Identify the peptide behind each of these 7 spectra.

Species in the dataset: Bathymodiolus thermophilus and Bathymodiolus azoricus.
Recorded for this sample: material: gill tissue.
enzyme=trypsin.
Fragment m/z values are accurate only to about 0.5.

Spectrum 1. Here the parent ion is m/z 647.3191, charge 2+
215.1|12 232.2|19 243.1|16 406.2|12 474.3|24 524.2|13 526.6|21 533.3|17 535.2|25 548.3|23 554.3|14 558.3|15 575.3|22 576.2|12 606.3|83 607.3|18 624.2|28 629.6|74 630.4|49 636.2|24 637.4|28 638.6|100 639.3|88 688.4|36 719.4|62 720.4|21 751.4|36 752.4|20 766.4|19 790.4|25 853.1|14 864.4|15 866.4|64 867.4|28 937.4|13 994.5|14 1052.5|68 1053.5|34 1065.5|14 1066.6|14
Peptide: LDAQFIAEDGSK
Assignment confidence: confident, 99%
Annotated peaks:
406.2	y4
533.3	y10^2+
535.2	y5
558.3	b5-17
575.3	b5
606.3	y6
607.3	y6 M+1
638.6	precursor-18^2+
688.4	b6
719.4	y7
720.4	y7 M+1
866.4	y8
867.4	y8 M+1
994.5	y9
1065.5	y10

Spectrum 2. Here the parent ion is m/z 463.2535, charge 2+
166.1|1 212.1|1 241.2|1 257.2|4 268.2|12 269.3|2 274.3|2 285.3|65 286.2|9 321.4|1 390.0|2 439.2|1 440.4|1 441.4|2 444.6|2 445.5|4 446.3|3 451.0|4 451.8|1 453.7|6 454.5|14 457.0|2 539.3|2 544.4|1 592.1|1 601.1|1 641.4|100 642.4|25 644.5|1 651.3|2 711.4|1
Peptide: FHPGVNVR
Assignment confidence: confident, 99%
Annotated peaks:
268.2	b2-17
274.3	y2
285.3	b2
390.0	y7^2+
454.5	precursor-18^2+
641.4	y6
642.4	y6 M+1

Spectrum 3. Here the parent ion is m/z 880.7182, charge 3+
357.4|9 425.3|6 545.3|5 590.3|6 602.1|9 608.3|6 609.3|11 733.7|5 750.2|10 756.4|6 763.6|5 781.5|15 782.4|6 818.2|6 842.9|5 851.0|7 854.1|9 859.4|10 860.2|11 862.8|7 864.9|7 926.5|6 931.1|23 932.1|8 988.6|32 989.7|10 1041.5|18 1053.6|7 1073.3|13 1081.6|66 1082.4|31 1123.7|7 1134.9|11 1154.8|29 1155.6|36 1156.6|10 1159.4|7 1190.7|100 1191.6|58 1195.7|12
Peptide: LM(ox)AFWDDNDISIDGHIGDWM(ox)EK
Assignment confidence: fairly confident, 90%
Annotated peaks:
609.3	y4
781.5	y6
782.4	y6 M+1
931.1	y16^2+
988.6	y17^2+
1081.6	y18^2+
1154.8	y19^2+
1190.7	y20^2+

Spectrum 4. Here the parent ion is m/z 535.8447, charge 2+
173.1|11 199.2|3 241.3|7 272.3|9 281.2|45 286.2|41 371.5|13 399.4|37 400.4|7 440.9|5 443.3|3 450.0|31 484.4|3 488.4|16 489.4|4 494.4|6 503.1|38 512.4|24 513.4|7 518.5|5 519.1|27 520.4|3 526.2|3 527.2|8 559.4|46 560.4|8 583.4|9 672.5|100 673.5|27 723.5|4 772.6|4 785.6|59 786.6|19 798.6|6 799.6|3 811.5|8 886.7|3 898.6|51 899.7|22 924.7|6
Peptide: TALILAEVLK
Assignment confidence: confident, 99%
Annotated peaks:
173.1	b2
286.2	b3
399.4	b4
400.4	b4 M+1
440.9	y8-18^2+
450.0	y8^2+
484.4	a5
488.4	y4
489.4	y4 M+1
494.4	b5-18
512.4	b5
513.4	b5 M+1
527.2	precursor-18^2+
559.4	y5
560.4	y5 M+1
583.4	b6
672.5	y6
673.5	y6 M+1
785.6	y7
786.6	y7 M+1
811.5	b8
898.6	y8
899.7	y8 M+1
924.7	b9

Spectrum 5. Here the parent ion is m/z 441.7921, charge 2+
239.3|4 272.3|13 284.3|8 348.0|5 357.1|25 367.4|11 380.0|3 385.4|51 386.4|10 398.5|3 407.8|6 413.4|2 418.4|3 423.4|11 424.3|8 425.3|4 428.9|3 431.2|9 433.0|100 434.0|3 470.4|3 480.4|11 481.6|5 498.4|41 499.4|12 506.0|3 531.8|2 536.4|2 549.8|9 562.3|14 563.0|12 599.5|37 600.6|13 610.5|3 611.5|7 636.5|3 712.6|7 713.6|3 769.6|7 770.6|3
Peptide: LGLTIIPR
Assignment confidence: confident, 99%
Annotated peaks:
272.3	y2
284.3	b3
357.1	y6^2+
367.4	y3-18 or b4-18
385.4	y3 or b4
433.0	precursor-18^2+
470.4	a5
480.4	b5-18
481.6	b5-18 M+1
498.4	y4 or b5
599.5	y5
600.6	y5 M+1
611.5	b6
712.6	y6
713.6	y6 M+1
769.6	y7
770.6	y7 M+1

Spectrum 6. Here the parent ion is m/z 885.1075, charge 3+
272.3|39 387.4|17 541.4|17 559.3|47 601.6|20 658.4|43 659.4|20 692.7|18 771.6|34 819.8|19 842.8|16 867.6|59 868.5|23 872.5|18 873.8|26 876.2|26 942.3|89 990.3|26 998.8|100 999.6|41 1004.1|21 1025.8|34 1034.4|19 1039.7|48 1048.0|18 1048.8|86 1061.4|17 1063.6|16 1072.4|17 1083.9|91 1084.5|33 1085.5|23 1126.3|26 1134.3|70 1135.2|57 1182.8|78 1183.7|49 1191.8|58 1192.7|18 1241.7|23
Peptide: DEGAFHEAVTNQILEDLIVATDPR
Assignment confidence: fairly confident, 90%
Annotated peaks:
272.3	y2
387.4	y3
541.4	y5-18
559.3	y5
658.4	y6
659.4	y6 M+1
771.6	y7
942.3	b17^2+
990.3	y18-18^2+ or b18-17^2+
998.8	b18^2+
1048.0	b19^2+
1083.9	b20^2+
1134.3	b21^2+
1182.8	b22-18^2+
1191.8	b22^2+
1241.7	y11

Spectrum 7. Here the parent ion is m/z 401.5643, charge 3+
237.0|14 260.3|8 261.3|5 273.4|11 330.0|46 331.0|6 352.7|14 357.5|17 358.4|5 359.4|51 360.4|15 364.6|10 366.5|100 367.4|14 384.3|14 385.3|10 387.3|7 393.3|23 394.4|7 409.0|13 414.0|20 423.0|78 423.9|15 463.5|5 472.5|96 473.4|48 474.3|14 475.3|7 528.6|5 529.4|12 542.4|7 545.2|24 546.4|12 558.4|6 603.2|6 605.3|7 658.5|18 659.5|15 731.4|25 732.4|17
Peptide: KTEDAWLVLK
Assignment confidence: confident, 99%
Annotated peaks:
237.0	y4^2+
260.3	y2
273.4	b5^2+
330.0	y5^2+
359.4	y3
360.4	y3 M+1
366.5	b6^2+
414.0	b7-18^2+ or y7-18^2+
423.0	y7^2+ or b7^2+
463.5	b8-18^2+
472.5	y4
545.2	b5
658.5	y5
731.4	b6